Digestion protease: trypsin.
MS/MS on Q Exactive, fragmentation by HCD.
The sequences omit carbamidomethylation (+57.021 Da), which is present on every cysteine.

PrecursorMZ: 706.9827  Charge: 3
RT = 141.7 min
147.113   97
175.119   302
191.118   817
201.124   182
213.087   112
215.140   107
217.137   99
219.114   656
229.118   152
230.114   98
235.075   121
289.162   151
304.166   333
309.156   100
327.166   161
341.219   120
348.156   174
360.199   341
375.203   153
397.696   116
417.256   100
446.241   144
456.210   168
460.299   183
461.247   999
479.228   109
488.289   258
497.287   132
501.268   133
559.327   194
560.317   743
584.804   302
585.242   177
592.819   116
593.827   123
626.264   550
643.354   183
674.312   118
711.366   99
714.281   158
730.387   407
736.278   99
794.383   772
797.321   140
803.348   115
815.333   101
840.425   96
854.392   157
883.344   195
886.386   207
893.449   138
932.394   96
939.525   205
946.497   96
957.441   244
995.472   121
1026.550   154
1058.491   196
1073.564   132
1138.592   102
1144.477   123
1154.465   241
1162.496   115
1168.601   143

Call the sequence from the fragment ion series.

The precursor ion at m/z 706.9827 carries charge 3+, so its neutral mass is 2117.926 Da.

From a start of water plus a proton (19.018), the y ions read from the C-terminal end:
y1 175.119: +156.101 = R
y2 289.162: +114.043 = N
y3 360.199: +71.037 = A
y4 461.247: +101.048 = T
y5 560.317: +99.070 = V
y7 794.383: +234.066 = tentatively M(+15.99) + S, order unknown
y8 957.441: +163.058 = Y
y9 1058.491: +101.050 = T
The last y ion falls 1060.44 short of MH+, which corresponds to a gap (residues unknown)

b series, N-terminal end first, starting from the mass of a proton (1.007):
b2 219.114: +218.107 = tentatively A + F, order unknown
b3 348.156: +129.042 = E
b? 674.312: +326.156 = a gap (residues unknown)
b? 803.348: +129.036 = E
b? 932.394: +129.046 = E
b? 1162.496: +230.102 = tentatively E + T, or M + V, order unknown

Across the two ladders, b 932.394 to the complement of y 1058.491: 129.06 = E

Sequence with mass gaps: [gap 218.107]E[gap 326.156]EEETY[gap 234.066]VTANR.

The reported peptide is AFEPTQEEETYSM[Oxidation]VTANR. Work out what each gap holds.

218.107 = AF (calculated 218.106)
326.156 = PTQ (calculated 326.159)
234.066 = SM[Oxidation] (calculated 234.067)
The whole peptide comes to 2117.921 Da, against 2117.926 measured.

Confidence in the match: very strong, 99%
Peak labels: y1 +R = 175.12 | y2 +N = 289.16 | y3 +A = 360.20 | y4 +T = 461.25 | y5 +V = 560.32 | y7 +SM[Oxidation] = 794.38 | y7++ = 397.70 | y8 +Y = 957.44 | y8++ = 479.23 | y9 +T = 1058.49 | y15++ = 886.39 | b2 +AF = 219.11 | b3 +E = 348.16 | b6 +PTQ = 674.31 | b7 +E = 803.35 | b8 +E = 932.39 | b10 +ET = 1162.50 | y6-CH4SO = 643.35 | y7-CH4SO = 730.39 | y8-CH4SO = 893.45 | y15-CH4SO++ = 854.39 | b10-H2O = 1144.48 | a2 = 191.12 | VT internal = 201.12 | TQ internal = 230.11 | SM[Oxidation] internal = 235.08 | PTQ-H2O internal = 309.16 | PTQ internal = 327.17 | EPTQ internal = 456.21